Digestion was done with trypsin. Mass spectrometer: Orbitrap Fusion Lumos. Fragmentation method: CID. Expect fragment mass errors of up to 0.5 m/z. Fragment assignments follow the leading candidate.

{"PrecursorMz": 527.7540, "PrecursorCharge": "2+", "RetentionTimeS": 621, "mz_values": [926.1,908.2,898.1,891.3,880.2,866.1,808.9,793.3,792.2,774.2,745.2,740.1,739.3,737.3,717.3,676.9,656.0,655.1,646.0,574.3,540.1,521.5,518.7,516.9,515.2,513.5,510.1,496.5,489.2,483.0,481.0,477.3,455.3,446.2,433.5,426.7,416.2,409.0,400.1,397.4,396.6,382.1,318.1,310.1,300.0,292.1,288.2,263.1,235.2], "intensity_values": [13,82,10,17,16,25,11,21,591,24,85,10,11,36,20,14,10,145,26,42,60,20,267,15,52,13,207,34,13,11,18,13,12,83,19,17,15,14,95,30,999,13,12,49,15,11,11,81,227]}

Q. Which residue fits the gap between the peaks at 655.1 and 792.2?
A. The match is histidine (H): gap 137.1, residue mass 137.1.

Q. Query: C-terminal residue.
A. Residue: lysine (K).

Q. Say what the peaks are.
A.
310.1	y2 +YK
540.1	y4 +MV
655.1	y5 +D
792.2	y6 +H
396.6	y6^2
446.2	y7^2 +V
263.1	b2 +YV
400.1	b3 +H
515.2	b4 +D
646.0	b5 +M
745.2	b6 +V
908.2	b7 +Y
774.2	y6-H2O
235.2	a2
717.3	a6
518.7	precursor-H2O^2
656.0	y5 iso1
793.3	y6 iso1

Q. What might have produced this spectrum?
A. YVHDMVYK (0.99)

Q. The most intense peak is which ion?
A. Peak m/z 396.6 -> y6^2: the last 6 residues (HDMVYK), charge 2+.